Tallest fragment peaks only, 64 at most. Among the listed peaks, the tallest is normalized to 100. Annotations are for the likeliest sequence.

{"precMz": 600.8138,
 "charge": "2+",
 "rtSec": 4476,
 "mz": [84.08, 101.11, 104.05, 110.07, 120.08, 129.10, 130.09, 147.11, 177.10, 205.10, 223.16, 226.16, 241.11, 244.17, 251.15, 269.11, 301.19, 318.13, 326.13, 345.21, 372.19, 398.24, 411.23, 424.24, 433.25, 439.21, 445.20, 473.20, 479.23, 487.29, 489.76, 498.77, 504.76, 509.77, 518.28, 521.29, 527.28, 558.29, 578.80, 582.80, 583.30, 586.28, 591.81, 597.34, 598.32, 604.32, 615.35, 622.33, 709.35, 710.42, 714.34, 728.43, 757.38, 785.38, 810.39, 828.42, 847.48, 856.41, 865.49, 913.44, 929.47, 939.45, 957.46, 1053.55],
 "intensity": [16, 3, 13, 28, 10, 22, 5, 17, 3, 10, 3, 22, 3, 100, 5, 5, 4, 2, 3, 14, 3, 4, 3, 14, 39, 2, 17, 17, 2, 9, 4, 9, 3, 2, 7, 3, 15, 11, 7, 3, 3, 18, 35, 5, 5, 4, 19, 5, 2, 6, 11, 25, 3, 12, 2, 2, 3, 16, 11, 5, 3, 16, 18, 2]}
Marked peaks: y1+ = 147.11, y2+ = 244.17, y3+ = 345.21, y5+ = 487.29, y6+ = 615.35, y7+ = 728.43, y8+ = 865.49, y8++ = 433.25, y9++ = 498.77, y10+ = 1053.55, y10++ = 527.28, b2+ = 205.10, b4+ = 473.20, b5+ = 586.28, b6+ = 714.34, b7+ = 785.38, b8+ = 856.41, b9+ = 957.46, b9++ = 479.23, y1-H2O+ = 129.10, y1-NH3+ = 130.09, y2-H2O+ = 226.16, y4-H2O+ = 398.24, y6-H2O+ = 597.34, y6-NH3+ = 598.32, y7-H2O+ = 710.42, y8-H2O+ = 847.48, y8-H2O++ = 424.24, y9-H2O++ = 489.76, y10-H2O++ = 518.28, b3-H2O+ = 318.13, b9-H2O+ = 939.45, a2+ = 177.10, a4+ = 445.20, a5+ = 558.29, a7+ = 757.38, a8+ = 828.42, a9+ = 929.47, parent-H2O++ = 591.81, int. HL-CO = 223.16, int. MH-CO = 241.11, int. HL = 251.15, int. MH = 269.11, int. GMH = 326.13, int. QAAT = 372.19, int. GMHL = 439.21, imm. K-NH3 = 84.08, imm. K = 101.11, imm. M = 104.05, imm. H = 110.07, imm. F = 120.08
Match: FGMHLQAATPK
Certainty: 0.99
Modifications: none
Formula: C54H85N15O14S
Theoretical neutral mass: 1199.6121 Da
Explained intensity: 93%
Cleavages seen: 10 of 10
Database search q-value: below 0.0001
Protein match: Ornithine transcarbamylase, mitochondrial (Otc, P11725)
Protein positions: 211-221
Taxon: Mus musculus
Neutral mass: 1199.613 Da

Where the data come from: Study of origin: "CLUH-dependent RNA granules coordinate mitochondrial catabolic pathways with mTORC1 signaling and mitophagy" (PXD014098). The origin of the sample is Mus musculus. Sample conditions: material: primary hepatocytes; genotype: liver-specific Cluh knockout. Proteins were subjected to digestion with trypsin. Instrument: Q Exactive, HCD.